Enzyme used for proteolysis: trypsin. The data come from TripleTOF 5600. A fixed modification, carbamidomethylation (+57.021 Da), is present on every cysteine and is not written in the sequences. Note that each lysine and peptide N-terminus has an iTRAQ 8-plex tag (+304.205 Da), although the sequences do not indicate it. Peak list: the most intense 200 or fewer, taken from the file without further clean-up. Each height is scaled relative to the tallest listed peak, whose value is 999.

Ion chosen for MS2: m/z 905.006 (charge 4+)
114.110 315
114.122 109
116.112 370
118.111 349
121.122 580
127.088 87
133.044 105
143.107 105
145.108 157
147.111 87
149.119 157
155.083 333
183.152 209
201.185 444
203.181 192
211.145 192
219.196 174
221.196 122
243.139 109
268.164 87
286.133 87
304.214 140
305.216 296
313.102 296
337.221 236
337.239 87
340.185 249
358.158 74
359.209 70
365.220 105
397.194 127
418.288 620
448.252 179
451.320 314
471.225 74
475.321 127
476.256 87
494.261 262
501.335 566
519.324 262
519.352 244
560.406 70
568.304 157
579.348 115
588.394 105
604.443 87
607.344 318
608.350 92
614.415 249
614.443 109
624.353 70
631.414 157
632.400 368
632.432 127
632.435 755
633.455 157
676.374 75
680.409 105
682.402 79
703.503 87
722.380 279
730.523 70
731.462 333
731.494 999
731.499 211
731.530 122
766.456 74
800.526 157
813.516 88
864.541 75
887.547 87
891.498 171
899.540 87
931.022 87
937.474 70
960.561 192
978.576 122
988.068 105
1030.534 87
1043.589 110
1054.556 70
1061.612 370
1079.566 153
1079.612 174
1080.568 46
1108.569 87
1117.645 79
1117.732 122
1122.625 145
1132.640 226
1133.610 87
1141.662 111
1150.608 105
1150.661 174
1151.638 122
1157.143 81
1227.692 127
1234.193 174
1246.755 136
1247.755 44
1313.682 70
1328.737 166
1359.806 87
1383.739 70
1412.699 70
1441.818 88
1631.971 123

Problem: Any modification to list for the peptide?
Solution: The answer is no.

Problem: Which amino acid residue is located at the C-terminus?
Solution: Residue: lysine (K).

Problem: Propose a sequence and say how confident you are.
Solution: {"LTLVCSTAPGPLELDLTGDLESFKK": "secure"}

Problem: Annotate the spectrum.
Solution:
mz,ion
451.320,y1
1117.732,y4
1246.755,y5
766.456,y8 2+
931.022,y11 2+
1157.143,y15 2+
1234.193,y17 2+
519.352,b2
632.432,b3
731.499,b4
978.576,b6
1079.612,b7
1150.661,b8
1043.589,y13-NH3 2+
501.335,b2-H2O
614.415,b3-H2O
960.561,b6-H2O
1061.612,b7-H2O
1132.640,b8-H2O
1383.739,b11-H2O
604.443,a3
703.503,a4
365.220,internal PGPL
494.261,internal PGPLE
568.304,internal PLELD
607.344,internal PGPLEL
133.044,immonium C(cam)
305.216,whole tag
114.110,reporter ion
114.122,reporter ion
116.112,reporter ion
118.111,reporter ion
121.122,reporter ion
608.350,internal PGPLEL iso1
1247.755,y5 iso1

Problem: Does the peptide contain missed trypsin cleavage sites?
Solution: Cleavage did not occur after K24; the total is 1.

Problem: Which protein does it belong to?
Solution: Rho GDP-dissociation inhibitor 1 (ARHGDIA, A0ABI7YR66), residues 131 to 155.

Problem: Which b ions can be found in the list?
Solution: b2, b3, b4, b6, b7 and b8.

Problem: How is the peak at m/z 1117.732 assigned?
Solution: The ion observed at m/z 1117.732 is y4. It represents the last 4 residues (SFKK), charge 1+.